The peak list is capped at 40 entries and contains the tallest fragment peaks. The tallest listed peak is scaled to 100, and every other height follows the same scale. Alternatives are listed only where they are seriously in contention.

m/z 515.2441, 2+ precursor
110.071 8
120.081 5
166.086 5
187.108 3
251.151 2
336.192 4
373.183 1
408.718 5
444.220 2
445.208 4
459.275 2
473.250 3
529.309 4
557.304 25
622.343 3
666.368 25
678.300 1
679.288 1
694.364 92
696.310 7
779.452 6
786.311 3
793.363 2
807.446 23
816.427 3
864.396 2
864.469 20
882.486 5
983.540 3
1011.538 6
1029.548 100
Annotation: H immonium 110.071 | b(6) 696.310 | F immonium 120.081 | y(1) 166.086 | b(7) 793.363 | b(8) 864.396 | b(6)-NH3 679.288 | b(6)-H2O 678.300
Likeliest peptide: QHEFPGPAF, probable
PTMs: none; Precursor mass error: +2.0 ppm; Matched intensity: 8%; Bonds covered: 3 of 8; Protein's organism: Homo sapiens; Order taken from the database: Q1-G6
Likely also present: TRDALHLGF (2+), giving y(3) 336.192 | b(3) 373.183 | b(4) 444.220 | y(4) 473.250 | b(5) 557.304 | b(6) 694.364 | b(7) 807.446 | b(8) 864.469

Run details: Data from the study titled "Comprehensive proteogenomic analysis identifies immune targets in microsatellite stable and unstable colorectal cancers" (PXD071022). Origin (species): Homo sapiens. The peptides were not produced by a protease digestion step. Instrument for these spectra: Orbitrap Ascend.